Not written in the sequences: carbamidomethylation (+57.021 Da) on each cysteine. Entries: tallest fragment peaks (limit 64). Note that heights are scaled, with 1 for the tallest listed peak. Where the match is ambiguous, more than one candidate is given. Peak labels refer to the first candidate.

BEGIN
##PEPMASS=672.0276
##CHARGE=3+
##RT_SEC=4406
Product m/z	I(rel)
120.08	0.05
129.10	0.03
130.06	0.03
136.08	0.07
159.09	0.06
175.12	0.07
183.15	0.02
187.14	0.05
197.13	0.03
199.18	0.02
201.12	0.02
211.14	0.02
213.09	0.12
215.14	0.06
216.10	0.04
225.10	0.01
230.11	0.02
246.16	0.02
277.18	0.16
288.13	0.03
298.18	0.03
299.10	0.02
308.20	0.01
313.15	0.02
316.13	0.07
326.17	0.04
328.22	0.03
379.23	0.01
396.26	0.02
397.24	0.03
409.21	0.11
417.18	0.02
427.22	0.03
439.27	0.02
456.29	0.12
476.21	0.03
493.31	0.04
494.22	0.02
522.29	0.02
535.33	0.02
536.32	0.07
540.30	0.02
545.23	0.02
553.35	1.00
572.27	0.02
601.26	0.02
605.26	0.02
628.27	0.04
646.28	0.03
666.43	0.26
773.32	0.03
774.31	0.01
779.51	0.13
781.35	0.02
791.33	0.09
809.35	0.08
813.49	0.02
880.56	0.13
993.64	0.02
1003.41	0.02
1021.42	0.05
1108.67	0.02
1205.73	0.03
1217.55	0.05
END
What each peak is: 175.12 = y1 +R | 246.16 = y2 +A | 456.29 = y4 +PI | 553.35 = y5 +P | 277.18 = y5 2+ | 666.43 = y6 +L | 779.51 = y7 +L | 880.56 = y8 +T | 993.64 = y9 +I | 1108.67 = y10 +D | 1205.73 = y11 +P | 316.13 = b2 +WE | 417.18 = b3 +T | 545.23 = b5 +GA | 646.28 = b6 +T | 809.35 = b7 +Y | 1021.42 = b9 +PD | 439.27 = y4-NH3 | 536.32 = y5-NH3 | 628.27 = b6-H2O | 791.33 = b7-H2O | 1003.41 = b9-H2O | 1217.55 = b11-H2O | 288.13 = a2 | 781.35 = a7 | 183.15 = internal LP-CO | 187.14 = internal IT-CO | 197.13 = internal IT-H2O | 211.14 = internal LP | 213.09 = internal PD | 215.14 = internal IT | 230.11 = internal TGA | 308.20 = internal LPP | 326.17 = internal PDI | 328.22 = internal ITL | 379.23 = internal PPIA | 427.22 = internal PDIT | 540.30 = internal PDITL | 136.08 = imm. Y | 159.09 = imm. W
What it could be: {"WETGATYPDITLLPPIAR": "99%"}
Modifications: none
Molecular formula: C94H144N22O27
Theoretical neutral mass: 2013.0571 Da
Error: +1.9 ppm
Matched intensity: 82%
Backbone bonds with an ion: 14 of 17
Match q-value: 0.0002
Neutral mass: 2013.061 Da

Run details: Proteins were subjected to digestion with trypsin. Note that the data were acquired on Orbitrap Exploris 480 with HCD fragmentation.